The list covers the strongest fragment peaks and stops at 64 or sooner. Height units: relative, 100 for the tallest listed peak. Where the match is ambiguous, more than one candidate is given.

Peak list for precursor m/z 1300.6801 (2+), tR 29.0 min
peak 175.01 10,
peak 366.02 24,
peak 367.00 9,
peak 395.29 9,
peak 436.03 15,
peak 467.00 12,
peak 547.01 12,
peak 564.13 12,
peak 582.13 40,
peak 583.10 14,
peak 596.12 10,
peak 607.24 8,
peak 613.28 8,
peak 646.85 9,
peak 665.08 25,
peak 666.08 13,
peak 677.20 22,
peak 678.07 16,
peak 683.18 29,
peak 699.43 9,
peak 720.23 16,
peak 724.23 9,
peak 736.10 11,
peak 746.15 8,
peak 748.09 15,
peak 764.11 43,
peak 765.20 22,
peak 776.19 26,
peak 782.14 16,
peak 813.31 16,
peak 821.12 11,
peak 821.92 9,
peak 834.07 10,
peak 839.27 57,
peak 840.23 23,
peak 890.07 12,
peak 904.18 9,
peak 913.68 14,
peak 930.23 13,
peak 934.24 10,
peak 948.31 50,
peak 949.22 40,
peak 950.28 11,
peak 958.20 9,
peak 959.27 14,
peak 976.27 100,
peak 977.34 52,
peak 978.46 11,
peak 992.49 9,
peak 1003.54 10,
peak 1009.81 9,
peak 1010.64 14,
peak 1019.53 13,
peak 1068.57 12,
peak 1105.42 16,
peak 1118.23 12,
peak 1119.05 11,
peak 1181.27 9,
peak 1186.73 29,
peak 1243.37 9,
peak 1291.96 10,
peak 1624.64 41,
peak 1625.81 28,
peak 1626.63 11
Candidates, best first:
1) DIHTDTVGHPPVLISELVLQC(cam)TR: 99%
PTMs: carbamidomethylation on C21
Molecular formula: C113H186N32O36S
Cleavages seen: 13 of 22
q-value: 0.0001
From protein: Zinc finger protein ZIPIC (ZIPIC, Q9VAB8)
Protein positions: 15-37
Neutral mass: 2599.346 Da
Residues whose order the peaks leave open: D1-I2, P10-I14, S15-L17, L19-Q20, C21-T22
Peak identities: 175.01 y1, 366.02 b3, 367.00 b3 isotope, 436.03 y3, 467.00 b4, 547.01 y4-17, 564.13 y4 or b5-18, 582.13 b5, 583.10 b5 isotope, 665.08 b6-18, 666.08 b6-18 isotope, 677.20 y5, 683.18 b6, 764.11 y13^2 or b7-18, 776.19 y6, 782.14 b7, 839.27 b8, 840.23 b8 isotope, 948.31 a9, 958.20 b9-18, 959.27 b9-17 or y17^2, 976.27 b9, 977.34 b9 isotope, 1105.42 y9, 1118.23 y20^2, 1186.73 y21^2, 1624.64 y14, 1625.81 y14 isotope

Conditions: The study's record names Drosophila melanogaster and Homo sapiens. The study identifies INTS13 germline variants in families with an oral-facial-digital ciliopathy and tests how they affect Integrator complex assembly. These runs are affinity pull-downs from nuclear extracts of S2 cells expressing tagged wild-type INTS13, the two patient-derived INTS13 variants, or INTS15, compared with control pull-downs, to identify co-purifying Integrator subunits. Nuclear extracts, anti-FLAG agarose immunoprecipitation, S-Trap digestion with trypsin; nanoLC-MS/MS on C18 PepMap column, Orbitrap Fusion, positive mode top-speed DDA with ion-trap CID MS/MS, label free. Experimental condition: strain: S2. The proteins were cleaved with trypsin. Spectra were acquired on Orbitrap Fusion. Low-resolution MS/MS; allow 0.5 m/z on fragment masses.